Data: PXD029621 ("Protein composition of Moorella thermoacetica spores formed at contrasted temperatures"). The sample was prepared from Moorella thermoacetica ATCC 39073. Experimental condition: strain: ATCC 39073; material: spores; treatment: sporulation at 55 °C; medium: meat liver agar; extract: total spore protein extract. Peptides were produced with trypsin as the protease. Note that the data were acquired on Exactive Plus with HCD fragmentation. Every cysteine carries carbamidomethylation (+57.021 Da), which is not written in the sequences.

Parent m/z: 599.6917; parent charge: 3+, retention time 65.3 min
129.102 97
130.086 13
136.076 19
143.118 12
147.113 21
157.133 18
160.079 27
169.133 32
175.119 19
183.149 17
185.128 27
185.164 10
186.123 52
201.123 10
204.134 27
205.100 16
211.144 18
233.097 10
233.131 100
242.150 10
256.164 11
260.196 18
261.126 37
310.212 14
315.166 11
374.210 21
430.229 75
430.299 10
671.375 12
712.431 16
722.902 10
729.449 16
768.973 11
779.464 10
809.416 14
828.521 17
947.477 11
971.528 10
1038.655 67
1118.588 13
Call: M[Oxidation]IIAEGKPLVEVAGLIK 99%
Modified residues: oxidation on M1
Molecular formula: C82H145N19O23S
Error: +2.8 ppm
Intensity explained: 50%
Neutral mass: 1796.053 Da
Stretches of unproven order: M1-I2, A4-K7, P8-L9, E11-A13, G14-L15
Fragment assignments:
129.102 97 y1-18
130.086 13 y1-17
136.076 19 n/a
143.118 12 n/a
147.113 21 y1
157.133 18 n/a
160.079 27 n/a
169.133 32 n/a
175.119 19 n/a
183.149 17 n/a
185.128 27 n/a
185.164 10 n/a
186.123 52 n/a
201.123 10 n/a
204.134 27 n/a
205.100 16 n/a
211.144 18 n/a
233.097 10 n/a
233.131 100 a2
242.150 10 int AGL
256.164 11 n/a
260.196 18 y2
261.126 37 b2
310.212 14 b3-64
315.166 11 int EGK
374.210 21 b3
430.229 75 n/a
430.299 10 y4
671.375 12 n/a
712.431 16 y14^2
722.902 10 n/a
729.449 16 y7
768.973 11 y15^2
779.464 10 n/a
809.416 14 n/a
828.521 17 y8
947.477 11 n/a
971.528 10 n/a
1038.655 67 y10
1118.588 13 n/a